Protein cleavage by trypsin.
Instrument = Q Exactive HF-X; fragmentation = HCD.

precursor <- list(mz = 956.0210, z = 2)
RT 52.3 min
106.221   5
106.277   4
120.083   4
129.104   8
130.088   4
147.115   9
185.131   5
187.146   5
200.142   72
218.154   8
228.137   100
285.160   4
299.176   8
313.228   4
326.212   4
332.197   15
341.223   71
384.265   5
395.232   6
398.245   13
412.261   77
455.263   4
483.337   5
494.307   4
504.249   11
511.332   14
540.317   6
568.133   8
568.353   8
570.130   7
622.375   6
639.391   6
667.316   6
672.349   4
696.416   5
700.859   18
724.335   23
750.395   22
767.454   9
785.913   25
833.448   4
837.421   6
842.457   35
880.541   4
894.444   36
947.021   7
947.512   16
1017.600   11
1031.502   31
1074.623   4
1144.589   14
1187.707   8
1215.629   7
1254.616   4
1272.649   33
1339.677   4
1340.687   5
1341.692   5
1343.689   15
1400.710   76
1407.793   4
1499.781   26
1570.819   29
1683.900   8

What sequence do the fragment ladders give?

Neutral precursor mass: 1910.027 Da, from m/z 956.0210 at charge 2+.

y series, read from the C-terminus, starting from water plus a proton (19.018):
y1 147.115: +128.097 = K
y2 218.154: +71.039 = A
y3 332.197: +114.043 = N
y5 504.249: +172.052 = possibly D + G (order not shown)
y6 667.316: +163.067 = Y
y7 724.335: +57.019 = G
y8 837.421: +113.086 = L/I
y9 894.444: +57.023 = G
y10 1031.502: +137.058 = H
y11 1144.589: +113.087 = L/I
y12 1215.629: +71.040 = A
y13 1272.649: +57.020 = G
y14 1343.689: +71.040 = A
y15 1400.710: +57.021 = G
y16 1499.781: +99.071 = V
y17 1570.819: +71.038 = A
y18 1683.900: +113.081 = L/I
Delta mass, final y ion to intact peptide (MH+): 227.13 = possibly A + R, or L/I + N, or Q + V (order not shown)

b ladder from the N-terminus, baseline proton = 1.007:
b2 228.137: +227.130 = possibly A + R, or L/I + N, or Q + V (order not shown)
b3 341.223: +113.086 = L/I
b4 412.261: +71.038 = A
b5 511.332: +99.071 = V
b6 568.353: +57.021 = G
b7 639.391: +71.038 = A
b8 696.416: +57.025 = G
b9 767.454: +71.038 = A
b10 880.541: +113.087 = L/I
b11 1017.600: +137.059 = H
b12 1074.623: +57.023 = G
b13 1187.707: +113.084 = L/I
b15 1407.793: +220.086 = possibly G + Y (order not shown)

That gives {227.130}LAVGAGALHGLGY{172.052}NAK; these steps do not settle the rest. Read L as L or I.

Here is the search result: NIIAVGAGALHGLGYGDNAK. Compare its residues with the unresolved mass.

- NI: calculated 227.127, observed 227.130
- GD: calculated 172.048, observed 172.052
Its calculated mass is 1910.001 Da, and the precursor gives 1910.027.

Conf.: 99%
Assigned peaks: y1-H2O 129.104, y1-NH3 130.088, y1 147.115, int. IA 185.131, a2 200.142, y2 218.154, b2 228.137, int. VGAG 285.160, int. AVGA 299.176, a3 313.228, y3 332.197, b3 341.223, a4 384.265, b4-NH3 395.232, b4 412.261, a5 483.337, b5-NH3 494.307, y5 504.249, b5 511.332, b6 568.353, b7 639.391, y6 667.316, y14++ 672.349, b8 696.416, y15++ 700.859, y7 724.335, y16++ 750.395, b9 767.454, y17++ 785.913, y18-H2O++ 833.448, y8 837.421, y18++ 842.457, b10 880.541, y9 894.444, parent-H2O++ 947.021, parent-NH3++ 947.512, b11 1017.600, y10 1031.502, b12 1074.623, y11 1144.589, b13 1187.707, y12 1215.629, y13 1272.649, y14 1343.689, y15 1400.710, b15 1407.793, y16 1499.781, y17 1570.819, y18 1683.900